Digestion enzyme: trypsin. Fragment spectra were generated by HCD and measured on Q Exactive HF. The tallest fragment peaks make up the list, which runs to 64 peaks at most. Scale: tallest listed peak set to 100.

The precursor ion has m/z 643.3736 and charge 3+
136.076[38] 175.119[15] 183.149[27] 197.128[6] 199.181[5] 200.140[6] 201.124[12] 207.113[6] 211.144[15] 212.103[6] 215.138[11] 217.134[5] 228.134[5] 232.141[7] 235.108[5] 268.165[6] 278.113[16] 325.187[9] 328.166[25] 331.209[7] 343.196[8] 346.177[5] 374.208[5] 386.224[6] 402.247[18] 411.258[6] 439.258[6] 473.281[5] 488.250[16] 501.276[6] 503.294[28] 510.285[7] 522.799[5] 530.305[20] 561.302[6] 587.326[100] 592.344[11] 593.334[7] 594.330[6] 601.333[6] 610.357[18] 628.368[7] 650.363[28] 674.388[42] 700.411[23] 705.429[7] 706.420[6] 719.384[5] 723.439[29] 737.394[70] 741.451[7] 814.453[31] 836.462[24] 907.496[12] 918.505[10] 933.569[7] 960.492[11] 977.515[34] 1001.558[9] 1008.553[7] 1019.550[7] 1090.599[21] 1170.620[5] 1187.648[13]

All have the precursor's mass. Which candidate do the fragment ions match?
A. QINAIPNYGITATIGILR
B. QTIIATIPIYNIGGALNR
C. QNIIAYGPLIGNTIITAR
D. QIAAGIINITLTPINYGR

Candidate B. The b and y ions that match come to 1 for A, 14 for B, 1 for C and 3 for D.

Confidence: 99%
Peak annotations: 136.08: immonium Y | 175.12: y1 | 183.15: internal IP-CO | 197.13: internal TI-H2O | 200.14: internal NI-CO | 211.14: internal IP | 212.10: b2-H2O | 215.14: internal TI | 228.13: internal NI | 278.11: internal YN | 325.19: b3-H2O | 343.20: b3 | 374.21: internal PIY | 402.25: y3 | 439.26: b4-NH3 | 473.28: y4 | 488.25: internal PIYN | 530.31: y5 | 587.33: y6 | 594.33: y11++ | 601.33: internal PIYNI | 610.36: b6-H2O | 628.37: b6 | 700.41: y7 | 723.44: b7-H2O | 741.45: b7 | 814.45: y8 | 933.57: b9-H2O | 960.49: y9-NH3 | 977.52: y9 | 1090.60: y10 | 1170.62: y11-NH3 | 1187.65: y11
Apparently also in the isolation window: KFVDALPFTAVSFTAVGR, 3+, precursor 642.69. Ions: 232.14: y2 | 331.21: y3 | 503.29: y5 | 561.30: b5 | 650.36: y6 | 674.39: b6 | 737.39: y7 | 836.46: y8 | 907.50: y9 | 918.51: b8 | 1008.55: y10 | 1019.55: b9